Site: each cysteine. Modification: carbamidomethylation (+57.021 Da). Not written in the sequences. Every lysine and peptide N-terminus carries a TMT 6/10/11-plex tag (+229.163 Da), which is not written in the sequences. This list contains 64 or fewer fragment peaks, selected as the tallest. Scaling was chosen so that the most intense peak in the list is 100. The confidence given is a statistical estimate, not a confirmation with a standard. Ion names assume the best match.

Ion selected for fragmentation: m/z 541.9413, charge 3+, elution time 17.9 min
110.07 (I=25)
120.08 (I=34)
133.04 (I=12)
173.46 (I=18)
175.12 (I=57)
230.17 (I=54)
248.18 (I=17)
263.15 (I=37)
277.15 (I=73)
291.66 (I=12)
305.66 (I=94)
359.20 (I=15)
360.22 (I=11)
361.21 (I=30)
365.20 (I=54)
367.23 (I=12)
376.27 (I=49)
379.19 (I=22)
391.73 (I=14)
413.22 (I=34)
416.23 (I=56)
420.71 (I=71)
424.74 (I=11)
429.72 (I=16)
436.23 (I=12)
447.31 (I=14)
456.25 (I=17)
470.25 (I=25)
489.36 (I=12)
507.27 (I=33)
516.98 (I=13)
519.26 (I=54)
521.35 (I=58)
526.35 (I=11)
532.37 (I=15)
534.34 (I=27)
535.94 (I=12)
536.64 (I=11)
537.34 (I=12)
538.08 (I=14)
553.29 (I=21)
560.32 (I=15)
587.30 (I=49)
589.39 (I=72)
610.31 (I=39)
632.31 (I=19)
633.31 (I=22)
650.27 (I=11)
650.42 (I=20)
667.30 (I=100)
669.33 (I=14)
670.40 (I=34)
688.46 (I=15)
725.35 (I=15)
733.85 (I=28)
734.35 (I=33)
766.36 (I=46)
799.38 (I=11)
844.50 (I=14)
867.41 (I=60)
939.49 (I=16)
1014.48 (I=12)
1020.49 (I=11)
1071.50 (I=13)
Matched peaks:
| m/z | ion |
|---|---|
| 120.08 | imm. F |
| 175.12 | y1 |
| 230.17 | tag ion |
| 359.20 | y3 |
| 361.21 | b1 |
| 413.22 | y6²⁺ |
| 519.26 | y8²⁺ |
| 535.94 | prec-H2O³⁺ |
| 587.30 | b3 |
| 632.31 | y10²⁺ |
| 633.31 | b8²⁺ |
| 669.33 | y5 |
| 725.35 | b10²⁺ |
| 799.38 | b5 |
| 1020.49 | y8-NH3 |
Hits:
1. MPEPDRFYPSR (confident)
Monoisotopic mass: 1622.8078 Da
Share of listed intensity explained: 23%
Bonds covered: 6 of 10
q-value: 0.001
Protein match: Uncharacterized protein (CTHT_0032450, G0S569)
Precursor neutral mass: 1622.802 Da
Order not fixed by the main ion series: P2-E3, P4-D5, F7-Y8, P9-S10

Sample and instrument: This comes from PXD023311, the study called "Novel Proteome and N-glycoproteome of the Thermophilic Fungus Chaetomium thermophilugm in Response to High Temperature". organism=Thermochaetoides thermophila. Recorded for this sample: strain: CGMCC 3.17990; material: mycelium; medium: CCM medium; time: 3 days growth; temperature: 30, 50 and 55 °C mixed in one TMT set; fraction: 10. Protease used: trypsin. The instrument was Q Exactive Plus, and the fragmentation method was HCD.